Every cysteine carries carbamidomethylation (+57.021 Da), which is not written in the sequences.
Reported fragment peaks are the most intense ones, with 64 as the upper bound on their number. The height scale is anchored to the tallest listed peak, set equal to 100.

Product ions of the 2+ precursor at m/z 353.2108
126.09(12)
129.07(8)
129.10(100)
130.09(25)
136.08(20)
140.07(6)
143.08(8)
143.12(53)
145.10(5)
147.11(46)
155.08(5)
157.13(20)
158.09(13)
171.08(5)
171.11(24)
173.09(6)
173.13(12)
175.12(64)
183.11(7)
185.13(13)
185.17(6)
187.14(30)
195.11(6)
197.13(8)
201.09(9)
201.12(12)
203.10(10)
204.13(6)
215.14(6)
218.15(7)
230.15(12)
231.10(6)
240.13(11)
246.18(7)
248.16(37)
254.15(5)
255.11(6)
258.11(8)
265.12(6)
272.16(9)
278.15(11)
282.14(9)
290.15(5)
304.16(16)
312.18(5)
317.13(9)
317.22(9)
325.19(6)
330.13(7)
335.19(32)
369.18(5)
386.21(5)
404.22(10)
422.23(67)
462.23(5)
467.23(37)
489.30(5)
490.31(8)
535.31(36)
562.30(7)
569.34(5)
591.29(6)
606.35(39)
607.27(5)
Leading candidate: VAISSTK
Est. probability: 99%
Monoisotopic mass: 704.4069 Da; Matched intensity: 50%; Residues the ladder does not order: none
Peak assignments: 147.11 -> y1, 248.16 -> y2, 335.19 -> y3, 422.23 -> y4, 535.31 -> y5, 606.35 -> y6, 171.11 -> b2, 129.10 -> y1-H2O, 130.09 -> y1-NH3, 230.15 -> y2-H2O, 404.22 -> y4-H2O, 203.10 -> y4-NH3++, 143.12 -> a2, 254.15 -> AIS-H2O internal, 272.16 -> AIS internal

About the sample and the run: The material is from Moorella thermoacetica ATCC 39073. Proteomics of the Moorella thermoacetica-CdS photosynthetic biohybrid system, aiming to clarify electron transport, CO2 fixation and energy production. Experimental condition: strain: ATCC 39073. Digestion: trypsin. MS/MS on Orbitrap Fusion Lumos, fragmentation by HCD.